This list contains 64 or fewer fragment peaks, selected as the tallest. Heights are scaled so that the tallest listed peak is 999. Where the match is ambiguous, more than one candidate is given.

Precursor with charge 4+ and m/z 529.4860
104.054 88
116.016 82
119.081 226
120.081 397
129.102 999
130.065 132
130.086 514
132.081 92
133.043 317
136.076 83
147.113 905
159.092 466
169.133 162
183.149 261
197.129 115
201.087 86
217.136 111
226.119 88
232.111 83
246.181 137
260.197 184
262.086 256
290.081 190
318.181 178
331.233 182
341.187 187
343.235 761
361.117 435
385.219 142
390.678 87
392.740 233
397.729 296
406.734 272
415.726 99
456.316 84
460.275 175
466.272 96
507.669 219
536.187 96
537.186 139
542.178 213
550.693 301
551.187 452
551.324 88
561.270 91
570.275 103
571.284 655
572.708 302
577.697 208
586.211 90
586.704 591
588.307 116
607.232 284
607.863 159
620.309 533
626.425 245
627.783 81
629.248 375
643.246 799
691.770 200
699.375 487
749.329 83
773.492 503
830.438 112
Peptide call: TC(cam)VEQGWDSALPIC(cam)EALK plus a calcium ion in place of two protons (+37.947 Da), site not determined
Chance of being right: 90%
Lower-ranked matches: n/a
Taxon: Salmo salar
Observed mass: 2113.915 Da
Interpreted peaks: y1 147.113; y2 260.197; y3 331.233; y4 460.275; y5 620.309; y7 830.438; y7 2+ 415.726; y11 2+ 627.783; y13 2+ 749.329; b2 262.086; y1-H2O 129.102; y1-NH3 130.086; internal-C(cam)EA 361.117; immonium C(cam) 133.043; immonium W 159.092

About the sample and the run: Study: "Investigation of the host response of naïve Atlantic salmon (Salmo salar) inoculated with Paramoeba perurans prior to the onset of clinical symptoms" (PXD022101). organism=Salmo salar. Protease used: trypsin. Mass spectrometer Q Exactive, fragmentation HCD.